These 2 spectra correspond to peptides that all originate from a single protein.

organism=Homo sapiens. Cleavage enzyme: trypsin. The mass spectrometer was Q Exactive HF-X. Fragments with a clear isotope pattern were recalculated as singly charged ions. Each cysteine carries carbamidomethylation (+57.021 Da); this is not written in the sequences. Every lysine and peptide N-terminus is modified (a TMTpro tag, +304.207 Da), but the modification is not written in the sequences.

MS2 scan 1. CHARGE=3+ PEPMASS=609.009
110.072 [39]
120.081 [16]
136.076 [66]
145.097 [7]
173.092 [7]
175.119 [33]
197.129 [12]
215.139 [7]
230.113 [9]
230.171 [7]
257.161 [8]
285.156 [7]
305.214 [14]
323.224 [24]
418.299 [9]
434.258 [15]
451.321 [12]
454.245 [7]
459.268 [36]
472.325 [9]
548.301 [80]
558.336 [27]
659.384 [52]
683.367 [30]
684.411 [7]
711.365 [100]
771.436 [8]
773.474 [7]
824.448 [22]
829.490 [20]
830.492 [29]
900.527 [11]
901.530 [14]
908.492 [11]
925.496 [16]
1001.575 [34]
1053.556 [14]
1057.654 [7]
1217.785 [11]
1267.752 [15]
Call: ENYLTAGLTVGQVR [confident]
Ion assignments:
- 136.076: Imm-Y
- 145.097: TA-CO internal
- 173.092: TA internal
- 175.119: y(1)
- 197.129: LT-H2O internal
- 215.139: LT internal
- 230.113: TAG internal
- 257.161: y(2)-NH3
- 285.156: VGQ internal
- 305.214: tag ion
- 434.258: b(1)
- 459.268: y(4)
- 548.301: b(2)
- 558.336: y(5)
- 659.384: y(6)
- 683.367: a(3)
- 711.365: b(3)
- 824.448: b(4)
- 829.490: y(8)
- 900.527: y(9)
- 925.496: b(5)
- 1001.575: y(10)
- 1053.556: b(7)

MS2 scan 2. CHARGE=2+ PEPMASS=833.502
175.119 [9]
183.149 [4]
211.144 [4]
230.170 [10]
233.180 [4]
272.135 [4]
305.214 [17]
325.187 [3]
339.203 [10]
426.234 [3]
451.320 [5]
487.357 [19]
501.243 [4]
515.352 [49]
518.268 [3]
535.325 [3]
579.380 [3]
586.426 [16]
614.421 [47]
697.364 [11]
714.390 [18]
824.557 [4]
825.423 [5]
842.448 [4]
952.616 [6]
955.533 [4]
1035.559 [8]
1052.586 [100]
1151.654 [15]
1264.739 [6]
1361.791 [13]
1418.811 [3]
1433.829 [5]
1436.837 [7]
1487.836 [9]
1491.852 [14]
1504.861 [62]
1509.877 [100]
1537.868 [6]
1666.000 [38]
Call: PLVPLQPVTQNR [confident]
Ion assignments:
- 175.119: y(1)
- 183.149: PL-CO internal
- 211.144: PL internal
- 272.135: y(2)-NH3
- 305.214: tag ion
- 325.187: QPV internal
- 339.203: PLQ internal
- 426.234: QPVT internal
- 487.357: a(2)
- 501.243: y(4)-NH3
- 515.352: b(2)
- 518.268: y(4)
- 535.325: PLQPV internal
- 586.426: a(3)
- 614.421: b(3)
- 697.364: y(6)-NH3
- 714.390: y(6)
- 824.557: b(5)
- 825.423: y(7)-NH3
- 842.448: y(7)
- 952.616: b(6)
- 955.533: y(8)
- 1035.559: y(9)-NH3
- 1052.586: y(9)
- 1151.654: y(10)
- 1264.739: y(11)
- 1666.000: p

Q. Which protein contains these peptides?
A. Plakophilin-2 (PKP2, Q99959).

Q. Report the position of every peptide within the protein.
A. ENYLTAGLTVGQVR (259-272), PLVPLQPVTQNR (273-284).

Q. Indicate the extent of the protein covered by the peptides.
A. 26 of 881 residues; coverage 3%.